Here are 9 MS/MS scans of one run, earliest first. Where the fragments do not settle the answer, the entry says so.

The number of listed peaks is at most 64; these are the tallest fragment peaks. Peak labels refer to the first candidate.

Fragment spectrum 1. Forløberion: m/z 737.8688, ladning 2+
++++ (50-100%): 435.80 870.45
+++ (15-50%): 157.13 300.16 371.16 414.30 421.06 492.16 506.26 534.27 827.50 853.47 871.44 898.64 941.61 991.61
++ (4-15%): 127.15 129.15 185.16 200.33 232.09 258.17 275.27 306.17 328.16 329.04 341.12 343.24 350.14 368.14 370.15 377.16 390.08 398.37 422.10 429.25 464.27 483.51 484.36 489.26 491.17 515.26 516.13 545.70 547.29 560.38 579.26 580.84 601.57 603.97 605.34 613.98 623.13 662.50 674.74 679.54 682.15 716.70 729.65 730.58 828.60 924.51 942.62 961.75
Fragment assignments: [(157.13, "a2 or y1-H2O"), (185.16, "b2"), (300.16, "b3"), (343.24, "a4"), (371.16, "b4"), (390.08, "y3"), (435.80, "y7²⁺"), (506.26, "a5"), (534.27, "b5"), (605.34, "b6"), (853.47, "y7-NH3"), (870.45, "y7"), (871.44, "y7 13C"), (924.51, "y8-NH3"), (941.61, "y8"), (942.62, "y8 13C")]
Candidate peptides: {"AIDAYAPPK(carb)DSQR": "90%"}
Mods: carbamylation on K9 | Molecular formula: C63H99N19O22 | Bonds covered: 6 of 12

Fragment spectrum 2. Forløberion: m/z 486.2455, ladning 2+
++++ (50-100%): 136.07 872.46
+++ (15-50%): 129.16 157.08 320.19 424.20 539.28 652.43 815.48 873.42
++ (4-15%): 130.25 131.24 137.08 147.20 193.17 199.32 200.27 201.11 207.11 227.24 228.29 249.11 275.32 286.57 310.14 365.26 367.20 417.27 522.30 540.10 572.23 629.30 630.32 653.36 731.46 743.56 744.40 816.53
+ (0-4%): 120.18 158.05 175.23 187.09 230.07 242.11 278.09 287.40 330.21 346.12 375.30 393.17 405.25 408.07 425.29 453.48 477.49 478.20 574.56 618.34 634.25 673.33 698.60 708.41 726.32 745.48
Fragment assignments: [(129.16, "a2 or y1-H2O"), (136.07, "immonium Y"), (147.20, "y1"), (157.08, "b2"), (310.14, "y2"), (320.19, "b3"), (367.20, "y3"), (405.25, "a4"), (424.20, "y4"), (425.29, "y4 13C"), (522.30, "y5-NH3"), (539.28, "y5"), (540.10, "y5 13C"), (652.43, "y6"), (653.36, "y6 13C"), (815.48, "y7"), (816.53, "y7 13C"), (872.46, "y8"), (873.42, "y8 13C")]
Candidate peptides: {"VGYLN(deam)GGYK": "99%"}
Mods: deamidation on N5 | Molecular formula: C45H66N10O14 | Bonds covered: 8 of 8

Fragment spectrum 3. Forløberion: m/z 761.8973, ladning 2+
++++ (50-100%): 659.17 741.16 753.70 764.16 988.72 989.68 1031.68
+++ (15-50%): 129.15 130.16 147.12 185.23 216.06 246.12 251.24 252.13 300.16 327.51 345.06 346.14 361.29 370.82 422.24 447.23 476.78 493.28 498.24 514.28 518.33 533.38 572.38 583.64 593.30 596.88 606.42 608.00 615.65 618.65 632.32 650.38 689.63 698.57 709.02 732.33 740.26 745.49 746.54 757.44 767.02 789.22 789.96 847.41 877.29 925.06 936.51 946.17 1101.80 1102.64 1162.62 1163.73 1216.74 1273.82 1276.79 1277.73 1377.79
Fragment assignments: [(129.15, "y1-H2O"), (147.12, "y1"), (246.12, "y2"), (251.24, "b2"), (422.24, "b3"), (447.23, "y4"), (518.33, "y5"), (632.32, "y6"), (650.38, "b5"), (745.49, "y7"), (988.72, "y9"), (1101.80, "y10")]
Candidate peptides: {"YSK(carb)LDQINASNVK": "45%", "(carb)-YSKLDQINASNVK": "45%"}

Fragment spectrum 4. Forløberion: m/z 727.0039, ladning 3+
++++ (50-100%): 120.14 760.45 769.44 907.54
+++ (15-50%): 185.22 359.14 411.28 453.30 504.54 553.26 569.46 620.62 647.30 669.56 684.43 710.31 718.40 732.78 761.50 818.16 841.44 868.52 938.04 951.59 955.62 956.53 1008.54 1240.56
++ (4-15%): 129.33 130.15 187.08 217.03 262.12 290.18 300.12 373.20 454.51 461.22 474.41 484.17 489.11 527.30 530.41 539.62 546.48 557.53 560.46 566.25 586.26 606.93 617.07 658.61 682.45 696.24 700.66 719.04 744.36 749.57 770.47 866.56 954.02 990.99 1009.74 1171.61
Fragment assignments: [(120.14, "immonium F"), (185.22, "b3²⁺"), (262.12, "y2"), (359.14, "y3"), (484.17, "b4"), (553.26, "y5"), (566.25, "y15³⁺"), (586.26, "y11²⁺"), (647.30, "b5"), (682.45, "y6"), (710.31, "y13²⁺"), (749.57, "b13²⁺"), (760.45, "b6"), (761.50, "b6 13C"), (769.44, "y7"), (770.47, "y7 13C"), (868.52, "y8"), (907.54, "b7"), (955.62, "y9"), (956.53, "y9 13C"), (1008.54, "b8"), (1009.74, "b8 13C"), (1171.61, "y11")]
Candidate peptides: {"(fo)-PRSDYLFTSESVSEGHPDK": "75%"}

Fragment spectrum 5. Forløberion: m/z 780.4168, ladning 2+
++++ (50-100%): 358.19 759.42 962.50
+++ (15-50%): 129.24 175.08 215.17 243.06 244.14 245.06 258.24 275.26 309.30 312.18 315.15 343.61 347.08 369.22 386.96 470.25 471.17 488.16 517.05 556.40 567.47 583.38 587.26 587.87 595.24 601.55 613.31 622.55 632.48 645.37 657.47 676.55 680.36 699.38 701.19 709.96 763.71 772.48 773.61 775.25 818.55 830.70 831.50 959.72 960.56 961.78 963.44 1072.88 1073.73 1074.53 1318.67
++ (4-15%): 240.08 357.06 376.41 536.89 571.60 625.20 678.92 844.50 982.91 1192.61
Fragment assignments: [(129.24, "y1-H2O"), (240.08, "b2-H2O"), (258.24, "b2"), (275.26, "y2"), (369.22, "b3-H2O"), (376.41, "y3"), (470.25, "b4-H2O"), (488.16, "b4"), (536.89, "y11²⁺"), (583.38, "b5-H2O"), (601.55, "b5"), (645.37, "y6"), (773.61, "y8"), (830.70, "y9"), (844.50, "b8"), (959.72, "y10"), (1072.88, "y11")]
Candidate peptides: {"(carb)-VDETLEGGAVGLTKK": "60%"}

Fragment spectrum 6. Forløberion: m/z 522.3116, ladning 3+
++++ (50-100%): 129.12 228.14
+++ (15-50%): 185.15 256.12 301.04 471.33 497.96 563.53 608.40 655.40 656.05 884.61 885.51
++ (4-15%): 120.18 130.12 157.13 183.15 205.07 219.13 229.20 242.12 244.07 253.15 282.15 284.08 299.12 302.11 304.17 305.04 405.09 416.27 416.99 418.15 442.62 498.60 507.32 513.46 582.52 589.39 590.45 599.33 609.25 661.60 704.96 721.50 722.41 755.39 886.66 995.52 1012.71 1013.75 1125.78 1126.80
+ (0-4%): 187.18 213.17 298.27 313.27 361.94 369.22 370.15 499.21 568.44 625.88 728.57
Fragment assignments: [(129.12, "a1 or y1-H2O"), (157.13, "b1"), (185.15, "b3²⁺"), (228.14, "a2"), (244.07, "y2"), (256.12, "b2"), (369.22, "b3"), (471.33, "y5"), (563.53, "y10²⁺"), (599.33, "y11²⁺"), (608.40, "y6"), (609.25, "y6 13C"), (655.40, "y12²⁺"), (661.60, "b12²⁺"), (704.96, "y13²⁺"), (721.50, "y7"), (884.61, "y8"), (995.52, "y9-NH3"), (1012.71, "y9"), (1125.78, "y10"), (1126.80, "y10 13C")]
Candidate peptides: {"(cam)-VVIALQYIHGIGPK": "85%"}
Mods: carbamidomethylation on the N-terminus | Molecular formula: C74H121N19O18 | Bonds covered: 10 of 13

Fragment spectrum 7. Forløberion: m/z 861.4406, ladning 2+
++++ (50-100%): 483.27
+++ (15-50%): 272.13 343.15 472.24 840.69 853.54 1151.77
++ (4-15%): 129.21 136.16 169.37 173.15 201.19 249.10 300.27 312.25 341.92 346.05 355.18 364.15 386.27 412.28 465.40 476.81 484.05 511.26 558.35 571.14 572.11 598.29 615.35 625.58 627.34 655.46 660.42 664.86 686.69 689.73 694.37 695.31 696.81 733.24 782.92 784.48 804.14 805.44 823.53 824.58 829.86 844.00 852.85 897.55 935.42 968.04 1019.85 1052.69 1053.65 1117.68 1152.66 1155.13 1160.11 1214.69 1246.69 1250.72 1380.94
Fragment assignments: [(272.13, "b2"), (343.15, "b3"), (386.27, "y3-NH3"), (412.28, "y7²⁺"), (472.24, "b4"), (694.37, "y6"), (805.44, "y7-H2O"), (823.53, "y7"), (824.58, "y7 13C"), (852.85, "precursor-H2O²⁺"), (1052.69, "y9"), (1053.65, "y9 13C"), (1151.77, "y10"), (1152.66, "y10 13C"), (1214.69, "b11-H2O"), (1250.72, "y11")]
Candidate peptides: {"(carb)-DLAEVVTKEGFSVER": "80%"}

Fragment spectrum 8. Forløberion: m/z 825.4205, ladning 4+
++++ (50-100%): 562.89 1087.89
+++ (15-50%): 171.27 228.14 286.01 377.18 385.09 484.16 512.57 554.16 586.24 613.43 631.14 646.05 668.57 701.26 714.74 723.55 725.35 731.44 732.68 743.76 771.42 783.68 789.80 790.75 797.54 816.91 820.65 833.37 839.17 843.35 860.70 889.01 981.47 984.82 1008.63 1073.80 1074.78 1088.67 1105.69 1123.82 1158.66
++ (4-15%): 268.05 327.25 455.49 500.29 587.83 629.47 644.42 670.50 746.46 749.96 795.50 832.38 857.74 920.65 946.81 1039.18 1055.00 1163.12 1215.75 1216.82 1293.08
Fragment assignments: [(228.14, "b2"), (500.29, "b6"), (562.89, "b13²⁺"), (613.43, "b7"), (631.14, "y10²⁺ or b15-H2O²⁺"), (746.46, "y6"), (771.42, "b9"), (789.80, "b18²⁺"), (843.35, "y23³⁺"), (860.70, "y7"), (946.81, "y16²⁺"), (1039.18, "y18²⁺"), (1087.89, "y19²⁺"), (1163.12, "b24²⁺"), (1215.75, "y22²⁺"), (1293.08, "y24²⁺")]
Candidate peptides: {"RAGAGSLTGPANAPGQGDTRDSTWLNPFELLK picked at isotope +1": "70%", "RAGAGSLTGPANAPGQGDTRDSTWLN(deam)PFELLK": "15%", "RSGAGALTGPANAPGQGDTRDSTWLNPFELLK picked at isotope +1": "10%"}

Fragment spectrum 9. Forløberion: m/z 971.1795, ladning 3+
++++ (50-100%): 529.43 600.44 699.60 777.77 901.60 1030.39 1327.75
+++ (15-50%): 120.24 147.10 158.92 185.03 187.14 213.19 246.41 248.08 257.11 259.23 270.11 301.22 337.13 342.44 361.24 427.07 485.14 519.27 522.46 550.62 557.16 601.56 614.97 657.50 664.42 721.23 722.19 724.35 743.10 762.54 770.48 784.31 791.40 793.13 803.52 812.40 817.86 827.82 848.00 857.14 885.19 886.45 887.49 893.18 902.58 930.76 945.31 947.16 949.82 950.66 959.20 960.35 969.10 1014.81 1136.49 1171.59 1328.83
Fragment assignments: [(120.24, "immonium F"), (147.10, "y1"), (248.08, "y2"), (270.11, "b3"), (361.24, "y3"), (529.43, "y5"), (600.44, "y6"), (601.56, "y6 13C"), (664.42, "b15²⁺"), (699.60, "y7"), (770.48, "y8 or b17²⁺"), (793.13, "y16²⁺"), (901.60, "y9"), (902.58, "y9 13C"), (949.82, "b21²⁺"), (1014.81, "y10"), (1327.75, "b15"), (1328.83, "b15 13C")]
Candidate peptides: {"GVIAGGGAQADALFVPDTAEGLMAVAPALTK": "90%"}
Mods: none | Molecular formula: C129H211N33O41S | Bonds covered: 10 of 30

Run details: The sample was prepared from Methylorubrum extorquens PA1. Experimental condition: strain: PA1; material: bacterial cells. Proteins were subjected to digestion with trypsin. Acquisition details: instrument Orbitrap Fusion, fragmentation HCD. Expect fragment mass errors of up to 0.5 m/z.